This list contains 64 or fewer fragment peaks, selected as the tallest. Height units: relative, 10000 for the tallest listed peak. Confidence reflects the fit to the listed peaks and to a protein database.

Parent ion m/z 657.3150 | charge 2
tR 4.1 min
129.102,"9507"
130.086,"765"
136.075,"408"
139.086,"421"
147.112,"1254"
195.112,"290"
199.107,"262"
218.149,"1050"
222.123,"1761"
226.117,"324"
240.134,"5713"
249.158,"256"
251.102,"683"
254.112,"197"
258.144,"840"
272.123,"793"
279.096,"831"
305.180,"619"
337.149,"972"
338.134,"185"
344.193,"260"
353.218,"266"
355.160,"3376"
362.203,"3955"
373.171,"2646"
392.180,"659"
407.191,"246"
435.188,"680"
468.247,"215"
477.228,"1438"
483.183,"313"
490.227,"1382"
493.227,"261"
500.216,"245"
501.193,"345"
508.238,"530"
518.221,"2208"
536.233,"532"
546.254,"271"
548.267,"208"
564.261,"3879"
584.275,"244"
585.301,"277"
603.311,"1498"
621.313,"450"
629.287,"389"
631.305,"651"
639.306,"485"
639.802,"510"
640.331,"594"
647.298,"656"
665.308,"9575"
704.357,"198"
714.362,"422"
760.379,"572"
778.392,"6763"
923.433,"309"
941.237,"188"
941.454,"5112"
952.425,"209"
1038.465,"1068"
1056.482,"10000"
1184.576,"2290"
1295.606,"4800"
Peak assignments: 1056.482 is y10, 665.308 is y7, 129.102 is y1-18, 778.392 is y8, 240.134 is b2-18, 941.454 is y9, 362.203 is y4, 564.261 is y6, 355.160 is b3-18, 373.171 is b3, 1184.576 is y11, 518.221 is b4-18, 477.228 is y5, 147.112 is y1, 1038.465 is y10-18, 218.149 is y2, 258.144 is b2, 279.096 is int(DY), 130.086 is y1-17, 251.102 is int(DY-28), 392.180 is int(DYL), 647.298 is y7-18, 631.305 is b5-18, 305.180 is y3, 760.379 is y8-18, 536.233 is b4, 508.238 is a4, 136.075 is imm. Y, 546.254 is y6-18, 493.227 is int(DYLT), 344.193 is y4-18, 407.191 is int(KDY), 584.275 is y11-17(2+), 952.425 is b8
Top candidate: EKDYLTSDGSAK - 99%
Modified residues: none
Formula: C55H88N14O23
Share of listed intensity explained: 80%
Cleavages seen: 11 of 11
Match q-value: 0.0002
Observed mass: 1312.615 Da
Order taken from the database: none

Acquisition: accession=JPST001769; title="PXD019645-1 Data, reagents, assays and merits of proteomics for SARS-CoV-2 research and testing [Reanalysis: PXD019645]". Peptides were generated by digestion with trypsin. MS instrument: Orbitrap Fusion Lumos.